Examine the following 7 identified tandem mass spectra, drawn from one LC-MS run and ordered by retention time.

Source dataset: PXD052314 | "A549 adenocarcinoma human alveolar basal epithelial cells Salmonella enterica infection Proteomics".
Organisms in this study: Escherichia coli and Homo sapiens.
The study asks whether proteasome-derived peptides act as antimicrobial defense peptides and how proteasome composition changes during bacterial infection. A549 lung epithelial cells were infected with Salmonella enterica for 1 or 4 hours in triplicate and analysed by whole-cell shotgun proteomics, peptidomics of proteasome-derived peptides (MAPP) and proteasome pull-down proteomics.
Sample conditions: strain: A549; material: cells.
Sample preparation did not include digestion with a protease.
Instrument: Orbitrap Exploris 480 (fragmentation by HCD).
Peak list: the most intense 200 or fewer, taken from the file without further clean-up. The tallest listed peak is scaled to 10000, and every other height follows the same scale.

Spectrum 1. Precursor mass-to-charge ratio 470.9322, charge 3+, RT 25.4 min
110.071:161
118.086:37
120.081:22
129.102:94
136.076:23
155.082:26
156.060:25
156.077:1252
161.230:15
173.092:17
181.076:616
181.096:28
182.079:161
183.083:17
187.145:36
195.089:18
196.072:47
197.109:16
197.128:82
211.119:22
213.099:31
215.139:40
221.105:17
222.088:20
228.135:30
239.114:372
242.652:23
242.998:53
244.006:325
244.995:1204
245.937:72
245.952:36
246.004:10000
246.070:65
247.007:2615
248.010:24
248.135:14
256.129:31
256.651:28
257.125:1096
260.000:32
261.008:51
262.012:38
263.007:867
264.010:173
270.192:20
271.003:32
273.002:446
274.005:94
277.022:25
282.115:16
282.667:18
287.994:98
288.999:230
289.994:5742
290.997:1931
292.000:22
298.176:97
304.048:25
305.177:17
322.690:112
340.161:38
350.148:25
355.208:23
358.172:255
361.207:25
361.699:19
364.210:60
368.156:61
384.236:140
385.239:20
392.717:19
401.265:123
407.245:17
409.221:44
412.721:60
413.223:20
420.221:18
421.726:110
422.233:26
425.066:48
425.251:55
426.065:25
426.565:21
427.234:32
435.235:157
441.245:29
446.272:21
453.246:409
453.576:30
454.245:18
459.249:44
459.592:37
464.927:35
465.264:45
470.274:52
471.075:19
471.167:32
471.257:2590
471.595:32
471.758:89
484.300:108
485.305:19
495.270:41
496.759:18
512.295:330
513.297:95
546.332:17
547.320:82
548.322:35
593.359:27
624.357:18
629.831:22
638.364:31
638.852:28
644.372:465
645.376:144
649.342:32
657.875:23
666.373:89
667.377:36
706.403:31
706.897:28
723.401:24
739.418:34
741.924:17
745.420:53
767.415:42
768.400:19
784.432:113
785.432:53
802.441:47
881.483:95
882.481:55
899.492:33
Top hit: RLNQPGTPTRTAV
Estimated probability: 90%
Backbone bonds with an ion: 9 of 12
Peak assignments:
y1	118.09
b4-17(2+)	248.14
b4(2+)	256.65
b2	270.19
b5(2+)	305.18
y6(2+)	322.69
y7-18(2+)	364.21
b3	384.24
b3 iso1	385.24
y8-18(2+)	392.72
y9-18(2+)	441.25
y4	446.27
precursor-18(3+)	464.93
precursor-17(3+)	465.26
a4	484.30
a4 iso1	485.31
b4-17	495.27
b4	512.30
b4 iso1	513.30
y5	547.32
y5 iso1	548.32
b12-17(2+)	638.85
y6	644.37
y6 iso1	645.38
b6-17	649.34
b6	666.37
b6 iso1	667.38
a7	739.42
y7	745.42
b7	767.42
y8-18	784.43
y8-18 iso1	785.43
y8	802.44
y9-18	881.48
y9-18 iso1	882.48
y9	899.49

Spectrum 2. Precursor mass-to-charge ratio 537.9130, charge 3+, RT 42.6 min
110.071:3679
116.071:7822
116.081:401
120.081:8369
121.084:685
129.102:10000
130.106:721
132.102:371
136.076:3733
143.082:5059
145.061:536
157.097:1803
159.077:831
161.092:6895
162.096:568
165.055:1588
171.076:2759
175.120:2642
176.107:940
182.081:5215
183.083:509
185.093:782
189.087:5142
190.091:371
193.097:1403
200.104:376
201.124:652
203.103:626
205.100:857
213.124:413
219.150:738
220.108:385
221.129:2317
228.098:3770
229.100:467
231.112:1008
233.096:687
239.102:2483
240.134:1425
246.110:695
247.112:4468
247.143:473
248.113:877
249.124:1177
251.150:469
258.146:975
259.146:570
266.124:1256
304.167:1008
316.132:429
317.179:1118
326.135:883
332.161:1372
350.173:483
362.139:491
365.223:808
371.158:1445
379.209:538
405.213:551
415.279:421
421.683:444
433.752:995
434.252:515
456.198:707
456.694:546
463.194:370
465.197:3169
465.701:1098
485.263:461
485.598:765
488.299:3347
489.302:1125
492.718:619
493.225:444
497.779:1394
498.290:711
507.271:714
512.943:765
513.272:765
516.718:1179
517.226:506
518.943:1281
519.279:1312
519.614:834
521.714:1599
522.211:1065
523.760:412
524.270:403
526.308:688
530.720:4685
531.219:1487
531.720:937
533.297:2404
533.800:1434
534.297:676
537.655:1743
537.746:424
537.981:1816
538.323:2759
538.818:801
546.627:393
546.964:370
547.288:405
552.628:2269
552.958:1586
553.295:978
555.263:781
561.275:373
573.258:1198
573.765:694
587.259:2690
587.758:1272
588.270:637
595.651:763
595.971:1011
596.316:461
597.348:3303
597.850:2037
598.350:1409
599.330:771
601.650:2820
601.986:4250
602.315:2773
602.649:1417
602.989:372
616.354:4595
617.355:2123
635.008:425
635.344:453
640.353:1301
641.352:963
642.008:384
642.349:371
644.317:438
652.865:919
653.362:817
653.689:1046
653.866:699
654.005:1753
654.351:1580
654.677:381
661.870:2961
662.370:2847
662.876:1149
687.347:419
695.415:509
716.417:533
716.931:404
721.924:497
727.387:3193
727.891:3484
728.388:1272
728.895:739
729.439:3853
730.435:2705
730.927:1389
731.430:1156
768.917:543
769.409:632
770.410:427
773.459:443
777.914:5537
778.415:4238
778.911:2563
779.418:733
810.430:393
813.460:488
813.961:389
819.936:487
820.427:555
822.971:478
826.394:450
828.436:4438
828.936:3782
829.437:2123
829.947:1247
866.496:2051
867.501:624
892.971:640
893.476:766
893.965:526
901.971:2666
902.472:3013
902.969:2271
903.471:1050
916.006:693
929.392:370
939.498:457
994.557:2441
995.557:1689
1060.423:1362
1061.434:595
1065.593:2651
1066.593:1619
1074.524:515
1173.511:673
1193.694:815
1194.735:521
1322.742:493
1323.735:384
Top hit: HGRSQM(+15.99)ESMLISGY
Estimated probability: 90%
Backbone bonds with an ion: 7 of 13
Peak assignments:
imm. H	110.07
imm. Y	136.08
y1	182.08
y1 iso1	183.08
y2	239.10
y3	326.14
b7(2+)	421.68
b8(2+)	465.20
b8(2+) iso1	465.70
b9-18(2+)	521.71
b9-18(2+) iso1	522.21
b9(2+)	530.72
b9(2+) iso1	531.22
b9(2+) iso2	531.72
b10(2+)	587.26
b10(2+) iso1	587.76
b8	929.39
b9	1060.42
b9 iso1	1061.43
b10	1173.51
Probably mixed in: STGVFTTMEKAGAHLQGGAKR (4+), giving y1 175.12, b2 189.09, b3 246.11, y6 616.35, y7 729.44, y8 866.50, y10 994.56, y11 1065.59

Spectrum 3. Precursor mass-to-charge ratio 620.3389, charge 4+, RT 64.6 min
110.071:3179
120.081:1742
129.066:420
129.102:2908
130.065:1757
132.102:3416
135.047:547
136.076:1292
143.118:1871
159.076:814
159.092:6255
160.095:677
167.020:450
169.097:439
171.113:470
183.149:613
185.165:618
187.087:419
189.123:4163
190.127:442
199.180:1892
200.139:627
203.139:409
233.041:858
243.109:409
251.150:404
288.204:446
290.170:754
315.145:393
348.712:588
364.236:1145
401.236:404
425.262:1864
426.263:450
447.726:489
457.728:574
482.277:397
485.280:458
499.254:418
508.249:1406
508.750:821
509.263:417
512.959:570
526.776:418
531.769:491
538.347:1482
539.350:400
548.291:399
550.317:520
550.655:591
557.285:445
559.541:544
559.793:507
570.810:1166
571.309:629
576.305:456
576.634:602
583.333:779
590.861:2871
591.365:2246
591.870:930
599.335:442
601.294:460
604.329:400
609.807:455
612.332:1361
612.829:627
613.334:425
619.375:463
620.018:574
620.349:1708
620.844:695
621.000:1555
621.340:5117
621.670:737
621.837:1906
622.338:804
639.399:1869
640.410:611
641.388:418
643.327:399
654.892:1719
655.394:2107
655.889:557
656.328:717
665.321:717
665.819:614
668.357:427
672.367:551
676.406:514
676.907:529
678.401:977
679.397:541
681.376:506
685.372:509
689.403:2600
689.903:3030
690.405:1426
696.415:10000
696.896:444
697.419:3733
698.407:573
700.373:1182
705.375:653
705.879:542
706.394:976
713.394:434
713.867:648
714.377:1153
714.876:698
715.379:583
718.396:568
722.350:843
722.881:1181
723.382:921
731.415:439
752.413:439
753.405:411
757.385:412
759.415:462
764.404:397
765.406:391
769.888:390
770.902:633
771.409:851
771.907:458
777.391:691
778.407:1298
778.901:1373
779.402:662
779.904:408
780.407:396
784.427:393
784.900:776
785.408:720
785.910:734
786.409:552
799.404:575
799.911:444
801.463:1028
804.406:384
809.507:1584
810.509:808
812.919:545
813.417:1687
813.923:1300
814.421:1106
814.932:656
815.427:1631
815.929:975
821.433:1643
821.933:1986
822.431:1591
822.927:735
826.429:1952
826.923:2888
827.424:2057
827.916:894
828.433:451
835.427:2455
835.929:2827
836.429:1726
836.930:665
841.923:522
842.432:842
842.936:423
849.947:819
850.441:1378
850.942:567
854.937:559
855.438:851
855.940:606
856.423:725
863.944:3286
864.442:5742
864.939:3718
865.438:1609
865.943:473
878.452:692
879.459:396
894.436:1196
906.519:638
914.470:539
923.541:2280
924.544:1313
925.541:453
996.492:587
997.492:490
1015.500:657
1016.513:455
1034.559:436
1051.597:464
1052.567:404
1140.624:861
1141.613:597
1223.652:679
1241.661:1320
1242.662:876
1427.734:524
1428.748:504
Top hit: LLHGIRFSSETWQNLGTLHRL
Estimated probability: 99%
Backbone bonds with an ion: 13 of 20
Peak assignments:
imm. H	110.07
imm. F	120.08
y1	132.10
int GI-28	143.12
int GT	159.08
imm. W	159.09
imm. W iso1	160.10
int GI	171.11
a2	199.18
int QN	243.11
int LH	251.15
y2	288.20
int WQ	315.15
y6(2+)	348.71
b3	364.24
y3	425.26
y3 iso1	426.26
y4	538.35
y4 iso1	539.35
b14(3+)	557.29
b10(2+)	570.81
b10(2+) iso1	571.31
b11-18(2+)	612.33
b11-18(2+) iso1	612.83
b11-18(2+) iso2	613.33
y5	639.40
y6-18	678.40
b18(3+)	685.37
y6	696.42
y6 iso1	697.42
b12-18(2+)	705.38
b12-18(2+) iso1	705.88
b12(2+)	714.38
b12(2+) iso1	714.88
b12(2+) iso2	715.38
b13-17(2+)	769.89
b13(2+)	778.41
y7	809.51
y7 iso1	810.51
y14-17(2+)	812.92
y14(2+)	821.43
y14(2+) iso1	821.93
y14(2+) iso2	822.43
y14(2+) iso3	822.93
b14-18(2+)	826.43
b14-17(2+)	826.92
b14-17(2+) iso1	827.42
b14(2+)	835.43
b14(2+) iso1	835.93
b14(2+) iso2	836.43
b14(2+) iso3	836.93
b8-18	906.52
y8	923.54
y8 iso1	924.54
y8 iso2	925.54
y9-17	1034.56
y9	1051.60
b10	1140.62
b11-18	1223.65
b11	1241.66
b11 iso1	1242.66
b12	1427.73
b12 iso1	1428.75

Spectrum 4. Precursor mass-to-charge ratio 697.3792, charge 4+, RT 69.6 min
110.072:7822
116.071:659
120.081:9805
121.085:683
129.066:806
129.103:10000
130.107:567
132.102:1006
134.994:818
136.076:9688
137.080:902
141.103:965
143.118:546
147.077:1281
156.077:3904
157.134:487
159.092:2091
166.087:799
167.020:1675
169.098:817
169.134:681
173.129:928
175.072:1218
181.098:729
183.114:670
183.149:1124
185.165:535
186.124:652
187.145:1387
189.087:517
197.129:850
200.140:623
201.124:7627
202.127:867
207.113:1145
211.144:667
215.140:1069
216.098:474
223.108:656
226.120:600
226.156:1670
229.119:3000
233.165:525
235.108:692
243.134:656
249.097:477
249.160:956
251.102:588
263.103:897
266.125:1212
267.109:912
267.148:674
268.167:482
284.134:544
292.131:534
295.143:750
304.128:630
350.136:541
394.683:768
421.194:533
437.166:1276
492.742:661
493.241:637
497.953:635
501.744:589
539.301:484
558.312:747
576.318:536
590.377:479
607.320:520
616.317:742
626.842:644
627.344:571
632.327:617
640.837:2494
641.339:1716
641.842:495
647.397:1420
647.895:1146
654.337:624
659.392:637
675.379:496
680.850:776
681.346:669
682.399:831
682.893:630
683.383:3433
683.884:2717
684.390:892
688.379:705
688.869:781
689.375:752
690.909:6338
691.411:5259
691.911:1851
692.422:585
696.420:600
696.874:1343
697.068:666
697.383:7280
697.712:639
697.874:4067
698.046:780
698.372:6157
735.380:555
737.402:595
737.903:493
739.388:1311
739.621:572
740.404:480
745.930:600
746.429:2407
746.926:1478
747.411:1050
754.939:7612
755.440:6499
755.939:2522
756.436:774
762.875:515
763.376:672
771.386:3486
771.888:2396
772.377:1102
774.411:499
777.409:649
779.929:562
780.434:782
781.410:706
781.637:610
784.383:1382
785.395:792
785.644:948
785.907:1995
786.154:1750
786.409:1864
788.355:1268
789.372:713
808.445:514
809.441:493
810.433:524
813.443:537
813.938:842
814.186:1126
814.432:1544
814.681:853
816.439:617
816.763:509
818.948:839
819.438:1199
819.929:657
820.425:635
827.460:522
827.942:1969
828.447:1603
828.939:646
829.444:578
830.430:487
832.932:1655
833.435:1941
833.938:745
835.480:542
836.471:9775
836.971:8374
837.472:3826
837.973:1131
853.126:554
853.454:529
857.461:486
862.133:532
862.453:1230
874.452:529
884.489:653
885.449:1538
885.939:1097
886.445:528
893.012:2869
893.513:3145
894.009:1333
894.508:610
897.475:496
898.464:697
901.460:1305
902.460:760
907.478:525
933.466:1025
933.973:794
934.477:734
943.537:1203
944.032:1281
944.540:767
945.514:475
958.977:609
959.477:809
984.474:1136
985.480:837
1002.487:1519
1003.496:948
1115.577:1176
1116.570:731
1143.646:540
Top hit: PKFQDGDLTLYQSNTILRHLGRTL
Estimated probability: 90%
Backbone bonds with an ion: 11 of 23
Peak assignments:
imm. H	110.07
imm. F	120.08
imm. F iso1	121.09
y1	132.10
imm. Y	136.08
imm. Y iso1	137.08
y3-18(2+)	186.12
int DL-28	201.12
int DL-28 iso1	202.13
y2-18	215.14
int QS	216.10
b2	226.16
int DL	229.12
int YQ	292.13
b7(2+)	394.68
b9-18(2+)	492.74
b9-18(2+) iso1	493.24
b9(2+)	501.74
y10(2+)	590.38
b5	616.32
y11(2+)	647.40
y11(2+) iso1	647.90
y12-17(2+)	682.40
y12(2+)	690.91
y12(2+) iso1	691.41
y12(2+) iso2	691.91
precursor(4+)	697.38
y13-18(2+)	745.93
y13-17(2+)	746.43
y13-17(2+) iso1	746.93
y13(2+)	754.94
y13(2+) iso1	755.44
y13(2+) iso2	755.94
y13(2+) iso3	756.44
b7	788.36
y14-18(2+)	827.46
y14(2+)	836.47
y14(2+) iso1	836.97
y14(2+) iso2	837.47
y14(2+) iso3	837.97
y15(2+)	893.01
y15(2+) iso1	893.51
y15(2+) iso2	894.01
y15(2+) iso3	894.51
y16(2+)	943.54
y16(2+) iso1	944.03
y16(2+) iso2	944.54
b9-18	984.47
b9-18 iso1	985.48
b9	1002.49
b9 iso1	1003.50
b10	1115.58
b10 iso1	1116.57

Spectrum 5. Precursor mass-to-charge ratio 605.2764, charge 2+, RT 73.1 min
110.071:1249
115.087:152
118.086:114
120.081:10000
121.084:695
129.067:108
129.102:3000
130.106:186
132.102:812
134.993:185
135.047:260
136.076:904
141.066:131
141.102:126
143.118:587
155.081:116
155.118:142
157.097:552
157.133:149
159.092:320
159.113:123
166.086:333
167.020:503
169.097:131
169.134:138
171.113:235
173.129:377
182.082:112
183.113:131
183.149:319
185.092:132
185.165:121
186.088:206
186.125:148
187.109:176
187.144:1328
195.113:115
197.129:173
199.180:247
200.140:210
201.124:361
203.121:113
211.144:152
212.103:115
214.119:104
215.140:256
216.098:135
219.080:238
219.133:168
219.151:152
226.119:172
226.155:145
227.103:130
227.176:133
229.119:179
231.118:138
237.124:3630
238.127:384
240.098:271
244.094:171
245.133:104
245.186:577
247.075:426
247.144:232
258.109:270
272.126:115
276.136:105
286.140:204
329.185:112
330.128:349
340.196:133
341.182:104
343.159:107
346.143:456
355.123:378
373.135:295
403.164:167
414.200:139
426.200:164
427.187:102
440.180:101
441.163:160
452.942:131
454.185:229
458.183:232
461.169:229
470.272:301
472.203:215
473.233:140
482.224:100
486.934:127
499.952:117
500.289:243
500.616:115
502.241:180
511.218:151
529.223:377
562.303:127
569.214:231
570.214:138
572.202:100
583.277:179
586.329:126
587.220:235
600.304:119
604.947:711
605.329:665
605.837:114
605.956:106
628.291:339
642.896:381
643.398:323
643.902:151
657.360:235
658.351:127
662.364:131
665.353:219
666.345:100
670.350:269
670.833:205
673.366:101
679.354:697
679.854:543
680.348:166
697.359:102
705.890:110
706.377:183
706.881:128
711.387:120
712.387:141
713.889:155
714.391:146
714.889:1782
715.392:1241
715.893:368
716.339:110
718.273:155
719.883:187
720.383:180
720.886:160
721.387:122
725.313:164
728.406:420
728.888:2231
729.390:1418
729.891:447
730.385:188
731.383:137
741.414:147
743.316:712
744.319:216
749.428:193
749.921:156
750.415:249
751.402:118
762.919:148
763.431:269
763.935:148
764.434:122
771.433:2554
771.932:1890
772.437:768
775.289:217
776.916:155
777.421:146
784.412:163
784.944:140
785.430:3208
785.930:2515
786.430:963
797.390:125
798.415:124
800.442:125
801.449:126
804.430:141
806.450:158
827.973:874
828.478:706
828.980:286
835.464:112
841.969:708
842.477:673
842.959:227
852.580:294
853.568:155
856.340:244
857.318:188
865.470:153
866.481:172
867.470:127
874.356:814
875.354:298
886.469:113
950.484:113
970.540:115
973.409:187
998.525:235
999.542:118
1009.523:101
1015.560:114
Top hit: GVEQDVDMVFA
Estimated probability: 99%
Backbone bonds with an ion: 8 of 10
Peak assignments:
imm. F	120.08
imm. F iso1	121.08
a2	129.10
a2 iso1	130.11
b2	157.10
y2	237.12
y2 iso1	238.13
b3	286.14
int DVD	330.13
int QDV	343.16
int VDM	346.14
int EQD-18	355.12
int EQD	373.14
b4	414.20
int QDVD	458.18
int DVDM	461.17
int VEQD	472.20
b5-18	511.22
b5	529.22
b6	628.29
b7-18	725.31
b7	743.32
b7 iso1	744.32
b8-18	856.34
b8	874.36
b8 iso1	875.35

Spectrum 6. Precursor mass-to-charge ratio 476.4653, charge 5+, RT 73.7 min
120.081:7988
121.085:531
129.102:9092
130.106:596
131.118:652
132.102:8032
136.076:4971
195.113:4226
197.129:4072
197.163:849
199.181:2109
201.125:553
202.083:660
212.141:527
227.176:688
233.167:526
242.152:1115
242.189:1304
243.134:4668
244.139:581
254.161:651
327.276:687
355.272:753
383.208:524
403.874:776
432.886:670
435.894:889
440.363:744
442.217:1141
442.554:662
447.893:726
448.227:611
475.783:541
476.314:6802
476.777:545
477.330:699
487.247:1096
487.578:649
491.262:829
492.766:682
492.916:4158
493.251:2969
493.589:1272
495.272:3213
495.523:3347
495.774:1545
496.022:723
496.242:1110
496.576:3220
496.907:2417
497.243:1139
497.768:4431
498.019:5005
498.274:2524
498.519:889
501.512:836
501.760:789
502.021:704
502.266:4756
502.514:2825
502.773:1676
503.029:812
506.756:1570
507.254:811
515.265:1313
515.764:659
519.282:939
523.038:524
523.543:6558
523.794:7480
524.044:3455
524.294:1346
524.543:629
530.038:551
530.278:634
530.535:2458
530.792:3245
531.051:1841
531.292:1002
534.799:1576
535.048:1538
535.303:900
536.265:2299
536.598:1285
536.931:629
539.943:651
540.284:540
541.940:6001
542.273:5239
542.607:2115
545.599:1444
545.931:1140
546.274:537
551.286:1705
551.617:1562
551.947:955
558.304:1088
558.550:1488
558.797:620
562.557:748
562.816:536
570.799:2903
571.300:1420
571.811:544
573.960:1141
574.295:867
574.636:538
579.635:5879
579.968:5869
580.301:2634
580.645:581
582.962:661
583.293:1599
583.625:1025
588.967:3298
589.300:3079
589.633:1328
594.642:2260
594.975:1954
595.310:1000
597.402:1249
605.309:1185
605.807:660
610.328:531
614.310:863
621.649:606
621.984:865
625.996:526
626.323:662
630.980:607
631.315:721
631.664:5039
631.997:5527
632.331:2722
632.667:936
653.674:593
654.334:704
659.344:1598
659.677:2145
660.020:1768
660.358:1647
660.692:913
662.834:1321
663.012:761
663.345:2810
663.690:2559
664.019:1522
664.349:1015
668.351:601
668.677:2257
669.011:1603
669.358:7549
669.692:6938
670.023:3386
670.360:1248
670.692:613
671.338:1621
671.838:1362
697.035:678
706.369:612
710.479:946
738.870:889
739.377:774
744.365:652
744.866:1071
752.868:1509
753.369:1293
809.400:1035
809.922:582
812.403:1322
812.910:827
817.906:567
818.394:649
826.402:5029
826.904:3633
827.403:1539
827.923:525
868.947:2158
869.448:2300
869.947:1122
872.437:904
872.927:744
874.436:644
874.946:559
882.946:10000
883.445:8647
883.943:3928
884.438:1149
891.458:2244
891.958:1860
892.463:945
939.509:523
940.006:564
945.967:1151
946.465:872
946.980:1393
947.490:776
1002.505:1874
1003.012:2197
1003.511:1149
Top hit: PREDRATWKSNYFLKIIQL
Estimated probability: 99%
Backbone bonds with an ion: 12 of 18
Peak assignments:
imm. F	120.08
imm. F iso1	121.09
y1	132.10
imm. Y	136.08
y2-18	242.15
y2-17	243.13
y2-17 iso1	244.14
b2	254.16
int LKI	355.27
b3	383.21
b11(3+)	447.89
b11(3+) iso1	448.23
b8(2+)	506.76
b8(2+) iso1	507.25
b9(2+)	570.80
b9(2+) iso1	571.30
b14(3+)	588.97
b14(3+) iso1	589.30
b14(3+) iso2	589.63
y5-17	597.40
b10-18(2+)	605.31
b10-18(2+) iso1	605.81
b10(2+)	614.31
b15(3+)	631.66
b15(3+) iso1	632.00
b15(3+) iso2	632.33
b15(3+) iso3	632.67
b5	654.33
b16(3+)	669.36
b16(3+) iso1	669.69
b16(3+) iso2	670.02
b16(3+) iso3	670.36
b11(2+)	671.34
b11(2+) iso1	671.84
y6-17	710.48
b12(2+)	752.87
b12(2+) iso1	753.37
b14-17(2+)	874.44
b14(2+)	882.95
b14(2+) iso1	883.45
b14(2+) iso2	883.94
b14(2+) iso3	884.44

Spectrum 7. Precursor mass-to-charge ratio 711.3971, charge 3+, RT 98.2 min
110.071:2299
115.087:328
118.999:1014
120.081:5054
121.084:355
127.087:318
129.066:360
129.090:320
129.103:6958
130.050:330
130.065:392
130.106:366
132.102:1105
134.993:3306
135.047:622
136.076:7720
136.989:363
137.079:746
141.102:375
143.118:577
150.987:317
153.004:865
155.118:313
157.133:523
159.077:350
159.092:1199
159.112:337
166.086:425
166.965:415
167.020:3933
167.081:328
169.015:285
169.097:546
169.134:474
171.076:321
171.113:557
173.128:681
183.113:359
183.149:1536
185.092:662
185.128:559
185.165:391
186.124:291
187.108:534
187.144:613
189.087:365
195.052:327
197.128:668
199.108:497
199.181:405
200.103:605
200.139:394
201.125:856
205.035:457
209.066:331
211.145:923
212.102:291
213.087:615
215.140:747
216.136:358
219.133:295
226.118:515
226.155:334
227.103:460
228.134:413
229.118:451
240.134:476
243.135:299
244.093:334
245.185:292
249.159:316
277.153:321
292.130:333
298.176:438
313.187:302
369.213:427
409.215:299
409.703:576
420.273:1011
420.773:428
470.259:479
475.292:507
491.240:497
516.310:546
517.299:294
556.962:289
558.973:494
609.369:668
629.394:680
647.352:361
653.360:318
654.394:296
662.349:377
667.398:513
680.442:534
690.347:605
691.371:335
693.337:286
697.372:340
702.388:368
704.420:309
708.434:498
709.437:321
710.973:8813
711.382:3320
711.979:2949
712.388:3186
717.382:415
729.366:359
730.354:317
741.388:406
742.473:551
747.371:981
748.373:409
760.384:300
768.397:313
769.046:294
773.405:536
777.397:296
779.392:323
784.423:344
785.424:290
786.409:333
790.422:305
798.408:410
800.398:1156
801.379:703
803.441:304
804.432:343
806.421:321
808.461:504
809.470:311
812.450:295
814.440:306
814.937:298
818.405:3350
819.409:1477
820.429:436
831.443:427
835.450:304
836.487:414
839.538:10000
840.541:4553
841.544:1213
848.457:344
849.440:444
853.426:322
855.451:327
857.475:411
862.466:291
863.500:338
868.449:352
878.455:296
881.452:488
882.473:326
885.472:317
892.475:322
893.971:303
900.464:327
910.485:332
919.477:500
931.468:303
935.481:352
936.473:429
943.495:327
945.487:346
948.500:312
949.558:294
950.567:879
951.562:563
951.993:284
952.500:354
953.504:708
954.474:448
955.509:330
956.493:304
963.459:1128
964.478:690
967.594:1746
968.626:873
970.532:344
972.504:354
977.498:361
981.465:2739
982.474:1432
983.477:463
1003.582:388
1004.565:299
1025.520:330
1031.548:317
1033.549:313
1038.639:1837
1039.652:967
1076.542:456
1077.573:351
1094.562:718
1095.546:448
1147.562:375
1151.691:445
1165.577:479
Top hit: PSLATGYGAYLAQPLLREVL
Estimated probability: 99%
Backbone bonds with an ion: 16 of 19
Peak assignments:
int GA	129.07
y1	132.10
imm. Y	136.08
imm. Y iso1	137.08
int LA-28	157.13
int TG	159.08
b2-18	167.08
int SL-28	173.13
int SL-18	183.11
int PL-28	183.15
b2	185.09
int LA	185.13
int AQ	200.10
int SL	201.13
int PL	211.15
int QP	226.12
int EV	229.12
int YL-28	249.16
int YL	277.15
int YGA	292.13
b3	298.18
int LAQ	313.19
b4	369.21
y7(2+)	420.27
y7(2+) iso1	420.77
b5	470.26
y8-18(2+)	475.29
y4	516.31
int PLLRE	609.37
y5	629.39
a7	662.35
b7	690.35
b8-18	729.37
y6	742.47
b8	747.37
b8 iso1	748.37
b9-18	800.40
y14(2+)	803.44
b9	818.41
b9 iso1	819.41
y7	839.54
y7 iso1	840.54
y7 iso2	841.54
y16(2+)	882.47
y8-17	950.57
y8-17 iso1	951.56
b10-18	963.46
y8	967.59
b10	981.47
b10 iso1	982.47
b10 iso2	983.48
y9	1038.64
b11-18	1076.54
b11	1094.56
b12-18	1147.56
b12	1165.58